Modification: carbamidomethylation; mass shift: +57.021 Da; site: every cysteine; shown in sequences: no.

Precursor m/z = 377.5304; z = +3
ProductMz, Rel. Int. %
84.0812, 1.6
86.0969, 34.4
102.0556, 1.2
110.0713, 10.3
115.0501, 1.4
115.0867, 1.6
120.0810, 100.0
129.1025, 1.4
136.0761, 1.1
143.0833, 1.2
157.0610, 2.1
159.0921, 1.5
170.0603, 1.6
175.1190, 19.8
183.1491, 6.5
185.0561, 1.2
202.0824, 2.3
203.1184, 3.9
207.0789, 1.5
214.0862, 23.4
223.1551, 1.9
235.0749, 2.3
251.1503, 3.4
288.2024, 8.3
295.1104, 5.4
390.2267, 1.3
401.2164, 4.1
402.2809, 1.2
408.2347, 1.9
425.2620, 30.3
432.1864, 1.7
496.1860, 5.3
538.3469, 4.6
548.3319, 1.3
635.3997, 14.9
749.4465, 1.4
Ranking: {"FM(+15.99)SNPIHIR": 0.99}
Theoretical neutral mass: 1129.5702 Da
Share of listed intensity explained: 81%
Observed mass: 1129.569 Da
Peak identities: 175.1190 [y1]; 288.2024 [y2]; 425.2620 [y3]; 538.3469 [y4]; 635.3997 [y5]; 749.4465 [y6]; 295.1104 [b2]; 496.1860 [b4]; 408.2347 [y3-NH3]; 432.1864 [b4-CH4SO]; 202.0824 [internal SN]; 207.0789 [internal M(+15.99)S-CO]; 223.1551 [internal IH-CO]; 235.0749 [internal M(+15.99)S]; 251.1503 [internal IH]; 86.0969 [imm. L/I]; 110.0713 [imm. H]; 120.0810 [imm. F]

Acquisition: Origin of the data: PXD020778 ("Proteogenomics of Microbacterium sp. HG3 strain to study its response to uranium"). Sample species: Microbacterium sp. Recorded for this sample: strain: HG3. The sample was digested using trypsin. The instrument was Q Exactive HF.